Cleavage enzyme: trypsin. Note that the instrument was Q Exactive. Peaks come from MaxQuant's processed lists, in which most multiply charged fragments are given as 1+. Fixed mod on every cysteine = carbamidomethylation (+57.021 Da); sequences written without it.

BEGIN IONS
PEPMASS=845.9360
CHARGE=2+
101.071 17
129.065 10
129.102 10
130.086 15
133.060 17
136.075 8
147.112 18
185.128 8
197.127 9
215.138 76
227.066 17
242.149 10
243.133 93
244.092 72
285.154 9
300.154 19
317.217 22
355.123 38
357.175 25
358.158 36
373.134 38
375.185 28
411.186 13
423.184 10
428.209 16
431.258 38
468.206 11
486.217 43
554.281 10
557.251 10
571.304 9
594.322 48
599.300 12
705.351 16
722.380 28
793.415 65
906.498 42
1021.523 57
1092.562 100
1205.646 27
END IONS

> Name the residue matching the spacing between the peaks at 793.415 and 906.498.
A gap of 113.083 fits leucine or isoleucine (L/I), residue mass 113.084.

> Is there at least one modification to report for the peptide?
No, there is none to report.

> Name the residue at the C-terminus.
Residue: lysine (K).

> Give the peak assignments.
y1 147.112
y3 317.217
y4 431.258
y5 594.322
y6 722.380
y7 793.415
y8 906.498
y9 1021.523
y10 1092.562
y11 1205.646
b2 243.133
b3 358.158
b4 486.217
b5 599.300
y1-H2O 129.102
y1-NH3 130.086
y6-NH3 705.351
b4-H2O 468.206
a2 215.138
a5 571.304
internal LA 185.128
internal QL 242.149
internal DQ 244.092
internal NGL 285.154
internal LAD 300.154
internal EDQ-H2O 355.123
internal DQL 357.175
internal EDQ 373.134
internal DQLA 428.209
Q immonium 101.071
Y immonium 136.075

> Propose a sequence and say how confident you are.
IEDQLADLAQYNGLK (0.99)

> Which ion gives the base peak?
m/z 1092.562 corresponds to y10, i.e. the last 10 residues (ADLAQYNGLK), charge 1+.